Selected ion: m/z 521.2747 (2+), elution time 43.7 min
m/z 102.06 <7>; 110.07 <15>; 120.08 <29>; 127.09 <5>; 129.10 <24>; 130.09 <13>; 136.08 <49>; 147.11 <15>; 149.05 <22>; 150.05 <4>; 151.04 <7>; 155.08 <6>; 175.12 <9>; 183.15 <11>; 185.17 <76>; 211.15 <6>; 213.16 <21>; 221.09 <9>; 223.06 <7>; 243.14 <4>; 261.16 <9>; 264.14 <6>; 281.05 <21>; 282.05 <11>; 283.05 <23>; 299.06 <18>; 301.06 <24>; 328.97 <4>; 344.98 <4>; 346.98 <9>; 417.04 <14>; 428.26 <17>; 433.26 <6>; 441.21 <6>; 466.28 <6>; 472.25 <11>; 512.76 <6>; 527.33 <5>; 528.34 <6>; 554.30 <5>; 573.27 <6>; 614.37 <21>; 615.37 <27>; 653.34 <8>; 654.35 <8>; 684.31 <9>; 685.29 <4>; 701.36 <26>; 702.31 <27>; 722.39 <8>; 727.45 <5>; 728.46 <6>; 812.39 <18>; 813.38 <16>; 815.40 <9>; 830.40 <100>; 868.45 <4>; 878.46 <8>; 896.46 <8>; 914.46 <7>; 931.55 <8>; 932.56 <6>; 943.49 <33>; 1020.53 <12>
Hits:
#1 YGVSNFLNK	0.99
Protein: Transaminated amino acid decarboxylase (ARO10, Q06408)
Taxon: Saccharomyces cerevisiae
Annotated peaks:
- y1+ +K, 147.11
- y2+ +N, 261.16
- y6+, 722.39
- y8+ +GV, 878.46
- b2+ +YG, 221.09
- y1-H2O+, 129.10
- y1-NH3+, 130.09
- precursor-NH3++, 512.76
- F immonium, 120.08
- Y immonium, 136.08

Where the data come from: Sample species: Saccharomyces cerevisiae. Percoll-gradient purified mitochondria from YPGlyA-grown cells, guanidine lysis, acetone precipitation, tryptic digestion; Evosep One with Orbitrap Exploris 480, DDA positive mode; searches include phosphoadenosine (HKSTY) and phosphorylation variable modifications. Sample conditions: material: mitochondria; genotype: fmp40 deletion; method: Orbitrap Exploris 480, DDA positive mode. Protease for the digest: trypsin. These are HCD spectra.